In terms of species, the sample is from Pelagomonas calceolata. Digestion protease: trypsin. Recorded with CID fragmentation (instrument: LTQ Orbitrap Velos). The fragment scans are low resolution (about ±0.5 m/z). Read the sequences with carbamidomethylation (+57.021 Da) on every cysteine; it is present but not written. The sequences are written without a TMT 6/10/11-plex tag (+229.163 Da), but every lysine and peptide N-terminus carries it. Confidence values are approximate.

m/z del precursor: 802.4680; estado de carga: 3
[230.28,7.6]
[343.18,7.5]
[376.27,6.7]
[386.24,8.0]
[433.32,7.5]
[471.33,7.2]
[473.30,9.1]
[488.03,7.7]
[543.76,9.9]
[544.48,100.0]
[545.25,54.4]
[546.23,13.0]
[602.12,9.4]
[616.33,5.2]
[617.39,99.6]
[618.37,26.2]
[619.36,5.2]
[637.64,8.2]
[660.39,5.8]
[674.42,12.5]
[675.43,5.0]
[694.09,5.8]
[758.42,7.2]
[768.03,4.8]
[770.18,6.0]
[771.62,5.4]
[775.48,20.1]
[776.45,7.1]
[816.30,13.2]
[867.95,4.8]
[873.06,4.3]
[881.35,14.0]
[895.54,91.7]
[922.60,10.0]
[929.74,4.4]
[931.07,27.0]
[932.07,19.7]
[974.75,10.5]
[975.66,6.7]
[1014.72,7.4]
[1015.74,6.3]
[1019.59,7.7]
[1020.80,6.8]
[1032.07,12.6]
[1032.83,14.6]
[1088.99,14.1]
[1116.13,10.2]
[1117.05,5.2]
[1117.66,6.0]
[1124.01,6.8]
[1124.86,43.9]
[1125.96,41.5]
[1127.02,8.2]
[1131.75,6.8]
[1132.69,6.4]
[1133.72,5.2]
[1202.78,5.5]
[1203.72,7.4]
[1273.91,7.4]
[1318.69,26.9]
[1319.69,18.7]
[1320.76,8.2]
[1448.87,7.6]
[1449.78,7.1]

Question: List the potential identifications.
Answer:
1. ISDETPFLADLKPSGK: almost certain, 99%

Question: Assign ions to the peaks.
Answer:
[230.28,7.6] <?>
[343.18,7.5] <b(1)>
[376.27,6.7] <y(1)>
[386.24,8.0] <?>
[433.32,7.5] <y(2)>
[471.33,7.2] <?>
[473.30,9.1] <?>
[488.03,7.7] <y(5)^2+>
[543.76,9.9] <?>
[544.48,100.0] <y(11)^3+ or y(6)^2+>
[545.25,54.4] <?>
[546.23,13.0] <?>
[602.12,9.4] <y(7)^2+ or b(9)^2+>
[616.33,5.2] <?>
[617.39,99.6] <y(4)>
[618.37,26.2] <y(4) M+1>
[619.36,5.2] <?>
[637.64,8.2] <y(8)^2+>
[660.39,5.8] <?>
[674.42,12.5] <b(4)>
[675.43,5.0] <b(4) M+1>
[694.09,5.8] <y(9)^2+>
[758.42,7.2] <?>
[768.03,4.8] <?>
[770.18,6.0] <?>
[771.62,5.4] <?>
[775.48,20.1] <b(5)>
[776.45,7.1] <b(5) M+1>
[816.30,13.2] <y(11)^2+>
[867.95,4.8] <?>
[873.06,4.3] <?>
[881.35,14.0] <?>
[895.54,91.7] <?>
[922.60,10.0] <?>
[929.74,4.4] <?>
[931.07,27.0] <y(13)^2+>
[932.07,19.7] <?>
[974.75,10.5] <y(5)>
[975.66,6.7] <y(5) M+1>
[1014.72,7.4] <?>
[1015.74,6.3] <?>
[1019.59,7.7] <b(7)>
[1020.80,6.8] <?>
[1032.07,12.6] <y(15)^2+>
[1032.83,14.6] <?>
[1088.99,14.1] <?>
[1116.13,10.2] <?>
[1117.05,5.2] <?>
[1117.66,6.0] <?>
[1124.01,6.8] <?>
[1124.86,43.9] <?>
[1125.96,41.5] <?>
[1127.02,8.2] <?>
[1131.75,6.8] <?>
[1132.69,6.4] <b(8)>
[1133.72,5.2] <b(8) M+1>
[1202.78,5.5] <y(7)>
[1203.72,7.4] <b(9)>
[1273.91,7.4] <y(8)>
[1318.69,26.9] <b(10)>
[1319.69,18.7] <b(10) M+1>
[1320.76,8.2] <?>
[1448.87,7.6] <?>
[1449.78,7.1] <?>